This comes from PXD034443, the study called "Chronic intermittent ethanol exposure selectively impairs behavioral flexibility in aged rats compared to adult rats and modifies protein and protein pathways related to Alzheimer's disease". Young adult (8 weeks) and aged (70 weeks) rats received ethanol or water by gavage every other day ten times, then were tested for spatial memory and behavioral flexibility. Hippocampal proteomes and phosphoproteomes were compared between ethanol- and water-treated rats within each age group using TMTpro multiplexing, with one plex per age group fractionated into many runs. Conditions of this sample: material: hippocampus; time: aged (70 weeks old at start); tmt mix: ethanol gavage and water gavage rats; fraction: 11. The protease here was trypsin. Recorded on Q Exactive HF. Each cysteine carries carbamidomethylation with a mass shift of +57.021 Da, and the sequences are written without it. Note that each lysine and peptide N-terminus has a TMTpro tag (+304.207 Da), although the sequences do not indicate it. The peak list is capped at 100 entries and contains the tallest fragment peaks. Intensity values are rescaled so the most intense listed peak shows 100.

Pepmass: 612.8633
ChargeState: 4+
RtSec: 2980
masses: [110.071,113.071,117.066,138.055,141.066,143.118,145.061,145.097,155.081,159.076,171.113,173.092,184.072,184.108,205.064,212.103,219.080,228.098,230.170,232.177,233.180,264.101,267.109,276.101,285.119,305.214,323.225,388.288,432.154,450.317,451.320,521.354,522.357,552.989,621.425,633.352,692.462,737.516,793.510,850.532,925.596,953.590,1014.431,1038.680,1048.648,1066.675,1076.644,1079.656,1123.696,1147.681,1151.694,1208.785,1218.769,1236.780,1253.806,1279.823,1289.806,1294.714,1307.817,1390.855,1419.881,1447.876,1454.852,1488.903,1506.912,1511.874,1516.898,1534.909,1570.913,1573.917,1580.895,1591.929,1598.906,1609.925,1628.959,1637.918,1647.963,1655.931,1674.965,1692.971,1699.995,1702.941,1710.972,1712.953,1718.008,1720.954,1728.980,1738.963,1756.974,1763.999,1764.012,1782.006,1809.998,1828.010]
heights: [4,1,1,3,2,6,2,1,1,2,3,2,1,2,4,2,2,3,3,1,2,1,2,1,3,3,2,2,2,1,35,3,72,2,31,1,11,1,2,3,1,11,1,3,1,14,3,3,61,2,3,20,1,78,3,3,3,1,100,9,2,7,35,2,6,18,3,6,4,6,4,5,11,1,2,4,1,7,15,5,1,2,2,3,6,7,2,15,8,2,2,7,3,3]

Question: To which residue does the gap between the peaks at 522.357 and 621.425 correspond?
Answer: Peak-to-peak difference 99.068; matches valine (V), residue mass 99.068.

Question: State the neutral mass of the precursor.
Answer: Applying (m/z − 1.00728) × 4 yields 2447.424 Da.

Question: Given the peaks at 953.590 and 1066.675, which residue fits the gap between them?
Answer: Between the peaks lies a gap of 113.085, matching leucine or isoleucine (L/I), for which the residue mass is 113.084.

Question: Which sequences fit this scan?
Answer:
- KSEIGIAM[Oxidation]GSGTAVAK - 99%

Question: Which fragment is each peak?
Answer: 117.066 [internal GS-CO] | 141.066 [internal GT-H2O] | 143.118 [internal IG-CO] | 145.061 [internal GS] | 145.097 [internal TA-CO] | 155.081 [internal TA-H2O] | 159.076 [internal GT] | 171.113 [internal IG] | 173.092 [internal TA] | 205.064 [internal M[Oxidation]G] | 219.080 [internal AM[Oxidation]] | 276.101 [internal AM[Oxidation]G] | 305.214 [cleaved tag] | 451.320 [y1] | 522.357 [y2] | 621.425 [y3] | 692.462 [y4] | 737.516 [b1] | 793.510 [y5] | 850.532 [y6] | 925.596 [a3] | 953.590 [b3] | 1038.680 [a4] | 1066.675 [b4] | 1123.696 [b5] | 1208.785 [a6] | 1218.769 [b6-H2O] | 1236.780 [b6] | 1279.823 [a7] | 1289.806 [b7-H2O] | 1307.817 [b7] | 1390.855 [b8-CH4SO] | 1447.876 [b9-CH4SO] | 1454.852 [b8] | 1511.874 [b9] | 1534.909 [b10-CH4SO] | 1570.913 [a10] | 1580.895 [b10-H2O] | 1591.929 [b11-CH4SO] | 1598.906 [b10] | 1637.918 [b11-H2O] | 1655.931 [b11] | 1692.971 [b12-CH4SO] | 1728.980 [a12] | 1738.963 [b12-H2O] | 1756.974 [b12] | 1764.012 [b13-CH4SO] | 1809.998 [b13-H2O] | 1828.010 [b13]

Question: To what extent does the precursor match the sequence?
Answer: Referenced to the computed m/z of 612.8633, the error is +0.1 ppm.

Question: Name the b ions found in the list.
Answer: b1, b3, b4, b5, b6, b7, b8, b9, b10, b11, b12 and b13.